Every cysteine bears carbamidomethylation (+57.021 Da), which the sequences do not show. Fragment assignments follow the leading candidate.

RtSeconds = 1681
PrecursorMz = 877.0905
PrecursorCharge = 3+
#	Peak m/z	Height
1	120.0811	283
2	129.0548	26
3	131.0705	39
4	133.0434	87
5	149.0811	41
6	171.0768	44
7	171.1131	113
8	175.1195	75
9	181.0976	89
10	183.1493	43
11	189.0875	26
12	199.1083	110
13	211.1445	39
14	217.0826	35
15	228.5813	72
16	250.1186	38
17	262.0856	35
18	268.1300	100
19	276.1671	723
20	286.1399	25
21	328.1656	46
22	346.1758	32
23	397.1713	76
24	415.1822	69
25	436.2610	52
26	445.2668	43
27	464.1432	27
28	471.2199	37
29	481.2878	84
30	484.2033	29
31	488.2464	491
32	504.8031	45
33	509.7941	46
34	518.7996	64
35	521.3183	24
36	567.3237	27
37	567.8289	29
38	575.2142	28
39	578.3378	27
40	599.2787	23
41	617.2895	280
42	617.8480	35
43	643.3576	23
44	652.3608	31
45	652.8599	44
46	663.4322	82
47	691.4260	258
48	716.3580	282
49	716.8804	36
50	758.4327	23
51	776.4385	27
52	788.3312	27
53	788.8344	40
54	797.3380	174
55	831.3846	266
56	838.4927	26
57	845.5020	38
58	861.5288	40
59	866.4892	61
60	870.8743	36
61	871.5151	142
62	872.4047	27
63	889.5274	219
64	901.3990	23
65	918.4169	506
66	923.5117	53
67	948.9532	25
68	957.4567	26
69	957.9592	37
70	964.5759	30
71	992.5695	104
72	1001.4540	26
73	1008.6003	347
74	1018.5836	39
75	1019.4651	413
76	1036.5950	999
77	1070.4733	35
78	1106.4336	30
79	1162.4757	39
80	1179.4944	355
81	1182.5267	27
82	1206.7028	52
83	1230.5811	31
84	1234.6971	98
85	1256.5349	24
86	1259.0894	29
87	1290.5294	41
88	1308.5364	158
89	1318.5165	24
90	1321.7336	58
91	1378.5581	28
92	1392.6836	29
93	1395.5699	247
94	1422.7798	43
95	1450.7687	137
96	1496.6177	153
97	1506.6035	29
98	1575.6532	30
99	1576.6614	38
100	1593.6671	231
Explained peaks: imm. F = 120.0811, imm. C(cam) = 133.0434, internal-TS-H2O = 171.0768, b2 = 171.1131, y1 = 175.1195, internal-PT-H2O = 181.0976, internal-PL-CO = 183.1493, internal-TS = 189.0875, internal-PT = 199.1083, internal-PL = 211.1445, internal-SE = 217.0826, internal-CT = 262.0856, internal-PTS-H2O = 268.1300, y2 = 276.1671, internal-PTS = 286.1399, internal-PTF-H2O = 328.1656, internal-PTF = 346.1758, internal-PTSE = 415.1822, b9-H2O²⁺ = 436.2610, b9²⁺ = 445.2668, internal-CTSD = 464.1432, y4-NH3 = 471.2199, b5 = 481.2878, y4 = 488.2464, b10-H2O²⁺ = 509.7941, b10²⁺ = 518.7996, internal-PGRPL = 521.3183, b11²⁺ = 567.3237, b11²⁺ iso1 = 567.8289, internal-PTSEC = 575.2142, b6 = 578.3378, y5-H2O = 599.2787, y5 = 617.2895, b12²⁺ = 617.8480, b13-H2O²⁺ = 652.3608, b13-NH3²⁺ = 652.8599, a7 = 663.4322, b7 = 691.4260, y6 = 716.3580, b14-H2O²⁺ = 716.8804, y14-H2O²⁺ = 788.3312, y14-H2O²⁺ iso1 = 788.8344, y14²⁺ = 797.3380, y7 = 831.3846, a9 = 861.5288, y15²⁺ = 870.8743, b9-H2O = 871.5151, b9 = 889.5274, y8 = 918.4169, b18²⁺ = 957.4567, b18²⁺ iso1 = 957.9592, y9-H2O = 1001.4540, a10 = 1008.6003, b10-H2O = 1018.5836, y9 = 1019.4651, b10 = 1036.5950, y10-NH3 = 1162.4757, y10 = 1179.4944, a12 = 1206.7028, b12 = 1234.6971, y11-H2O = 1290.5294, y11 = 1308.5364, b13 = 1321.7336, y12 = 1395.5699, a14 = 1422.7798, b14 = 1450.7687, y13 = 1496.6177, y14-H2O = 1575.6532, y14-H2O iso1 = 1576.6614, y14 = 1593.6671
Best hit: LGPGRPLPTFPTSECTSDVEPDTR (0.99)
Modified residues: only the fixed ones; Theoretical neutral mass: 2628.2490 Da; Error: +0.3 ppm; Bonds covered: 18 of 23; Protein match: ATP-dependent RNA helicase DDX54 (DDX54, Q8TDD1); Protein positions: 59-82; Observed mass: 2628.250 Da

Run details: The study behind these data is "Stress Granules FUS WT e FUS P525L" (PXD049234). The sample is from Homo sapiens. The sample: material: stress granule immunoprecipitate; genotype: FUS P525L; treatment: anti-GFP pull-down (GFP-G3BP1); stress: sodium arsenite 0.5 mM. Enzymatic digestion was performed using trypsin. Measured on Orbitrap Exploris 480 (HCD).